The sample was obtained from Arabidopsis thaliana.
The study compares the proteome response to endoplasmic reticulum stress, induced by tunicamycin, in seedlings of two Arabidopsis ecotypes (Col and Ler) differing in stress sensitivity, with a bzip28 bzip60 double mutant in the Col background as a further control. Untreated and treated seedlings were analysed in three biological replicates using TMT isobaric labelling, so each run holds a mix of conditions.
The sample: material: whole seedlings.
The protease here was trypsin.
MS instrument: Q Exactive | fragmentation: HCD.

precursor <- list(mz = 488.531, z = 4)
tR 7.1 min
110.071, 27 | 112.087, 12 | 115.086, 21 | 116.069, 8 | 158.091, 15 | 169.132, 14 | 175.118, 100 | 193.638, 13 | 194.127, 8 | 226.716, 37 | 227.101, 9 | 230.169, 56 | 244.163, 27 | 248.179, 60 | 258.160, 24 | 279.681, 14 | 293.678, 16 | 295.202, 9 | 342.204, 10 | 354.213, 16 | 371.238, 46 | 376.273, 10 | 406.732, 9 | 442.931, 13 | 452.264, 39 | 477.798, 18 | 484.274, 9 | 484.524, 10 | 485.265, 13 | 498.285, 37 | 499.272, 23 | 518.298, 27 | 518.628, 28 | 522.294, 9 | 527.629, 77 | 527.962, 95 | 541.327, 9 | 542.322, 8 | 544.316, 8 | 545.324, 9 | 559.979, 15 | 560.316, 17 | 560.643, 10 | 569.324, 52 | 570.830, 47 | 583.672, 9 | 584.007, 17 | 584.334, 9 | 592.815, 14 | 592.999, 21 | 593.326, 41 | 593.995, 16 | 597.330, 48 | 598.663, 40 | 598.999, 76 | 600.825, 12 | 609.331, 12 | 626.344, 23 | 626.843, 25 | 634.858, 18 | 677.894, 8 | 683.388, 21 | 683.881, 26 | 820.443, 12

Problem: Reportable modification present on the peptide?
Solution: Yes, the peptide bears a TMT 6/10/11-plex tag on the N-terminus and a TMT 6/10/11-plex tag on K8.

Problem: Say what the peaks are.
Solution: y1 +R = 175.12, y3 +PV = 371.24, y5 +PE = 597.33, y6^2 +K(tmt) = 477.80, y7^2 +E = 542.32, y8^2 +G = 570.83, y9^2 +Q = 634.86, b1^2 +(tmt)-R = 193.64, b2^2 +E = 258.16, b3^2 +A = 293.68, b4^2 +P = 342.20, b8^2 = 677.89, b8^3 = 452.26, b10^3 +PE = 527.63, b11^3 +P = 559.98, b12^3 +V = 593.00, y1-NH3 = 158.09, y3-NH3 = 354.21, y9-NH3^2 = 626.34, b2-NH3 = 498.29, b3-NH3 = 569.32, p-NH3^4 = 484.27, internal PE = 227.10, immonium R-NH3 = 112.09, cleaved tag = 230.17, p-NH3^4 13C = 484.52, b10^3 13C = 527.96, b11^3 13C = 560.32, b11^3 13C2 = 560.64, b12^3 13C = 593.33, y9-NH3^2 13C = 626.84

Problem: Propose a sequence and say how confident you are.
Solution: (tmt)-REAPQGEK(tmt)PEPVR (very strong)

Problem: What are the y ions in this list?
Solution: y1, y3, y5, y6, y7, y8 and y9.